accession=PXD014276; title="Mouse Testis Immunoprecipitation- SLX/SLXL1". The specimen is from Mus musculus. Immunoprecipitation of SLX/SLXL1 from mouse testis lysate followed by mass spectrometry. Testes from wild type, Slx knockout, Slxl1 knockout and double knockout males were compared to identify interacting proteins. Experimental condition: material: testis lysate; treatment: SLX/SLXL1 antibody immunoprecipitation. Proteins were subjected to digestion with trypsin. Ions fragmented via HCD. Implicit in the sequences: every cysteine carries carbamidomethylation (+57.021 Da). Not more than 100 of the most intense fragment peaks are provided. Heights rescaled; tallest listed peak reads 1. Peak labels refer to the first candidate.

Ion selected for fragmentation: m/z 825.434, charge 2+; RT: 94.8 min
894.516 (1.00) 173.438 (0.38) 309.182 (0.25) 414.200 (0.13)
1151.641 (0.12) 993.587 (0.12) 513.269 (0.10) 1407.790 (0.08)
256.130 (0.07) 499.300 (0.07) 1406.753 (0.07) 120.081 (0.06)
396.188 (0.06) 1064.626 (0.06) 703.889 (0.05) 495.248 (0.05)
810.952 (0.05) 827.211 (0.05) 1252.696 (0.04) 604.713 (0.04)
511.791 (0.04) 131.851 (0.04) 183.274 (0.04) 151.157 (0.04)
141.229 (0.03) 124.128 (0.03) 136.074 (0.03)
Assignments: 499.300 y(5), 894.516 y(9), 993.587 y(10), 1064.626 y(11), 1151.641 y(12), 1252.696 y(13), 1406.753 y(15), 703.889 y(15)(2+), 256.130 internal PGT, 414.200 internal PGTSA, 513.269 internal PGTSAV
Peptide candidates: {"DQPGTSAVPNLAPVGAR": "90%"}
Elemental formula: C70H116N22O24
Bond coverage: 7 of 16
Protein's organism: Mus musculus
Order taken from the database: D1-Q2, P3-G4, P9-A12, P13-R17